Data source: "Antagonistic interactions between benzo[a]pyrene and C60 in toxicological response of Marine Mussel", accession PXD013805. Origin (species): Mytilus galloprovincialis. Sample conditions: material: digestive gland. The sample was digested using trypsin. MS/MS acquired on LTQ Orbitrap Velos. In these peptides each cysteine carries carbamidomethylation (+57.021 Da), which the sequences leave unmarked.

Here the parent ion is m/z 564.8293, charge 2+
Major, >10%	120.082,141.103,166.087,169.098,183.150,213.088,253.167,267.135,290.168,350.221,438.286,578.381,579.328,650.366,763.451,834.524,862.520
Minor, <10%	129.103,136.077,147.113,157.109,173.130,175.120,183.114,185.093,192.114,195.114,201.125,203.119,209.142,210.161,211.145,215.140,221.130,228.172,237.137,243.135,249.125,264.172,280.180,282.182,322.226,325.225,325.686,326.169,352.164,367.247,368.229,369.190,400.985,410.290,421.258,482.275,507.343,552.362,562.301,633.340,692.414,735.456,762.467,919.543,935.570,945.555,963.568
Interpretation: APIRPDIVTF
Estimated confidence: 99%
Also possible: none
Formula: C53H85N13O14 | Precursor error: +9.0 ppm | Explained intensity: 77% | Backbone bonds with an ion: 7 of 9 | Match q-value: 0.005 | Specificity: one end was not made by the enzyme
Assignments:
- 166.087: y1
- 267.135: y2
- 169.098: b2
- 282.182: b3
- 438.286: b4
- 650.366: b6
- 325.686: b6²⁺
- 763.451: b7
- 862.520: b8
- 963.568: b9
- 249.125: y2-H2O
- 264.172: b3-H2O
- 421.258: b4-NH3
- 633.340: b6-NH3
- 945.555: b9-H2O
- 141.103: a2
- 410.290: a4
- 735.456: a7
- 834.524: a8
- 935.570: a9
- 173.130: internal-VT-CO
- 183.114: internal-VT-H2O
- 183.150: internal-PI-CO
- 185.093: internal-PD-CO
- 201.125: internal-VT
- 211.145: internal-PI
- 213.088: internal-PD
- 367.247: internal-PIR
- 369.190: internal-RPD
- 482.275: internal-IRPD
- 579.328: internal-PIRPD
- 692.414: internal-PIRPDI
- 120.082: imm F